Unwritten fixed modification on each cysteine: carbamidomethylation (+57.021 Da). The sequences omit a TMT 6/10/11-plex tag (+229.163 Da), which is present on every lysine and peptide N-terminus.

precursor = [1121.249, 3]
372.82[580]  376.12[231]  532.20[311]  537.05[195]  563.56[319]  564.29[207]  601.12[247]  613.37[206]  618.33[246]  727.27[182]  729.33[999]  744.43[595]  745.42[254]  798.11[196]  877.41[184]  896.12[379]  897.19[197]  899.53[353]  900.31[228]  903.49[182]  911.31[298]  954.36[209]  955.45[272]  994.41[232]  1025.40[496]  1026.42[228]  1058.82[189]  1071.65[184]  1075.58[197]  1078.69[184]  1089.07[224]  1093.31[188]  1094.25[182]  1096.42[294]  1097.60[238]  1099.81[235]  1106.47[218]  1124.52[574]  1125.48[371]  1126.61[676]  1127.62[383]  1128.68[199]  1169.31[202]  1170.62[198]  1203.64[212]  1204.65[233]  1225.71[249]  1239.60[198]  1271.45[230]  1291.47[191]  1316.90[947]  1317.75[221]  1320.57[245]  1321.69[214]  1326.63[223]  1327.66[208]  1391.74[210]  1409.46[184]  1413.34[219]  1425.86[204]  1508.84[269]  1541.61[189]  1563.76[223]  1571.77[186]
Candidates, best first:
* DAQGQPQAVPVAGDENEVTVPGLDPDRK as its M+1 isotope - 75%
* DAQGQPQAVPVAGDEN(deam)EVTVPGLDPDRK - 10%
Protein's organism: Homo sapiens
Identified fragments, taking the likeliest candidate:
ion	m/z
y4 2+	372.82
y1	376.12
y2	532.20
b4	601.12
y9 2+	613.37
y4-NH3	727.27
b5	729.33
y4	744.43
y4 M+1	745.42
y14 2+	899.53
b7	954.36
y6-NH3	955.45
b8	1025.40
b8 M+1	1026.42
b9-H2O	1106.47
b9	1124.52
b9 M+1	1125.48
y8	1126.61
y8 M+1	1127.62
b10-H2O	1203.64
y9	1225.71
y23 2+	1316.90
b11	1320.57
b11 M+1	1321.69
y10	1326.63
y10 M+1	1327.66
b12	1391.74
y25 2+	1409.46
y11	1425.86
y27 2+	1508.84
b14	1563.76

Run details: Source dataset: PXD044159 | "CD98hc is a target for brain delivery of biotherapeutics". Sampled organism(s): Homo sapiens. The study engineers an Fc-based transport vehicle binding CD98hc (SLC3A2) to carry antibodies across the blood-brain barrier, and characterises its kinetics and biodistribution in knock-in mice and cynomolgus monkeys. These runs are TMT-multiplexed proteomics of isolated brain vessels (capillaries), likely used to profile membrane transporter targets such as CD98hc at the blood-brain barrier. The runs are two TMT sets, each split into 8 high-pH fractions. Enzymatic digestion was performed using trypsin. Run on Orbitrap Fusion, fragmented with CID. Fragment tolerance: 0.5 m/z.